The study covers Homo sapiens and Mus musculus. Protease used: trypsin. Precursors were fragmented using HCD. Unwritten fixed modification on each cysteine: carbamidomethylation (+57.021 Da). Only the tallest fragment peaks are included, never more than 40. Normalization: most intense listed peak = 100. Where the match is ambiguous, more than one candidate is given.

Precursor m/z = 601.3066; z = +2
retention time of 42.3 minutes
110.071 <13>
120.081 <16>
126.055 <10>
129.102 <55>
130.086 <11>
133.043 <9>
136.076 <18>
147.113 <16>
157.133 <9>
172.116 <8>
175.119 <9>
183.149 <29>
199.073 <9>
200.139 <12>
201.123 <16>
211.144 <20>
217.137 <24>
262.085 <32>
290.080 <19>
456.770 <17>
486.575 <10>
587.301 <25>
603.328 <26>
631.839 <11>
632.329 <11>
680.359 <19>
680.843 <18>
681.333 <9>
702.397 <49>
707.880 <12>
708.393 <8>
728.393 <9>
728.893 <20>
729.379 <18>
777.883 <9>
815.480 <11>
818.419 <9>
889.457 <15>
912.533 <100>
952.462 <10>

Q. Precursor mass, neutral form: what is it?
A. Neutral mass: 1200.599 Da; formula: (m/z − 1.00728) × 2.

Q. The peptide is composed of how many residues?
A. It contains 10 residues.

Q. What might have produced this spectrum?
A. CEPIVMTVPR [99%]

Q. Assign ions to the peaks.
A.
| m/z | ion |
|---|---|
| 175.119 | y1 |
| 603.328 | y5 |
| 702.397 | y6 |
| 815.480 | y7 |
| 912.533 | y8 |
| 456.770 | y8++ |
| 290.080 | b2 |
| 133.043 | a1 |
| 262.085 | a2 |

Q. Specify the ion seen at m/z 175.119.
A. Assignment for m/z 175.119: y1, i.e. the last residue (R), charge 1+.

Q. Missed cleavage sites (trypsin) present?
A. No.